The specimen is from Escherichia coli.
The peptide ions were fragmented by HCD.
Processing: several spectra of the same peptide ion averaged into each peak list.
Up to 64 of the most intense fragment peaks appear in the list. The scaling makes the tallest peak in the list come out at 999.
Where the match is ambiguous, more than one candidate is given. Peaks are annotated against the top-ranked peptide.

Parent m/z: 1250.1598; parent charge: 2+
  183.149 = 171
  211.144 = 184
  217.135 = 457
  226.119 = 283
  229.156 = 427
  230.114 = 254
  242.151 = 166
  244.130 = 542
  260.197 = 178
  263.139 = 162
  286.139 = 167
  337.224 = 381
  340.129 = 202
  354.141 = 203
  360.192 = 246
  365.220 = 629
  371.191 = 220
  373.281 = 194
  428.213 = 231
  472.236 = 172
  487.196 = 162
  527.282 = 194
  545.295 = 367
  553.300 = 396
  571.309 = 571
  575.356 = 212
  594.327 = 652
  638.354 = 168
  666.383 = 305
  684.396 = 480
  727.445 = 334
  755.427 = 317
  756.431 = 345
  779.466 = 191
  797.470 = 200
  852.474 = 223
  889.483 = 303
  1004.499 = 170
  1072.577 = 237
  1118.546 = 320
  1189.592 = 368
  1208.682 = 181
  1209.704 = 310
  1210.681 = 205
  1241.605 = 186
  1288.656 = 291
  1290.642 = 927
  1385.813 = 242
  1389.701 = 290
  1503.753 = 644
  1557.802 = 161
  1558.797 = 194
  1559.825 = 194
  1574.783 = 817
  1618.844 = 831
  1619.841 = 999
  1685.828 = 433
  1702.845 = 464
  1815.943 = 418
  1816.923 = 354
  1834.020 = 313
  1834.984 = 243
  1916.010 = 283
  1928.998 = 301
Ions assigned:
mz,ion
242.15,int LQ
260.20,y2
371.19,b4
373.28,y3
472.24,b5
553.30,b6-H2O
571.31,b6
575.36,y5
666.38,b7-H2O
684.40,b7
779.47,b8-H2O
797.47,b8
889.48,y8
1004.50,y9
1118.55,y10
1189.59,y11
1209.70,b12
1290.64,y12
1389.70,y13
1503.75,y14
1574.78,y15
1685.83,y16-NH3
1702.85,y16
1815.94,y17
1816.92,y17 isotope
1929.00,y18
ID: ALADTVLLQANVTANDAQDMALLK
Assignment confidence: high
Modified residues: none
Elemental formula: C107H183N29O37S
Monoisotopic mass: 2498.3050 Da
Backbone bonds with an ion: 16 of 23
Residues the ladder does not order: A1-D4, A17-D19, M20-A21, L23-K24